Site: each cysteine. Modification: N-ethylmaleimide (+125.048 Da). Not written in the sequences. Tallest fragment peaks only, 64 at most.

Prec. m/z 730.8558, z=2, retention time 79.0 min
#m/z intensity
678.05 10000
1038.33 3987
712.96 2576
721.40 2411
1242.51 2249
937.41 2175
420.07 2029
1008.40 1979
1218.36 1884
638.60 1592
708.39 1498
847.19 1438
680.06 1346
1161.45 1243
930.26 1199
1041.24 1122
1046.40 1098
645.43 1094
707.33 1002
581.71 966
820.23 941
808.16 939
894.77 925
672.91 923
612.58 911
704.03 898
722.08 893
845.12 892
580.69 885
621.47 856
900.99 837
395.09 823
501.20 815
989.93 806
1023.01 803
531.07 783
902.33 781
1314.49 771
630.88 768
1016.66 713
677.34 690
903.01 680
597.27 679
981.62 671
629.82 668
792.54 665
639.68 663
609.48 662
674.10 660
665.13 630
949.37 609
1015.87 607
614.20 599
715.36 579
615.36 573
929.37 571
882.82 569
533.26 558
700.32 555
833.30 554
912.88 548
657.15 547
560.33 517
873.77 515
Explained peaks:
y9	1038.33
y11	1242.51
y8	937.41
y4	420.07
y6	680.06
b9	1041.24
y7	808.16
a4	395.09
b12	1314.49
y5	533.26
y12^2+	657.15
Call: FAGFTEQFLSADK (almost certain, 99%)
Modified residues: none | Theoretical neutral mass: 1459.6983 Da | Intensity explained: 22% | Measured neutral mass: 1459.697 Da | Stretches of unproven order: G3-F4, S10-D12

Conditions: The proteins were cleaved with trypsin. Mass spectrometer Orbitrap Fusion Lumos, fragmentation CID. Low-resolution MS/MS; allow 0.5 m/z on fragment masses.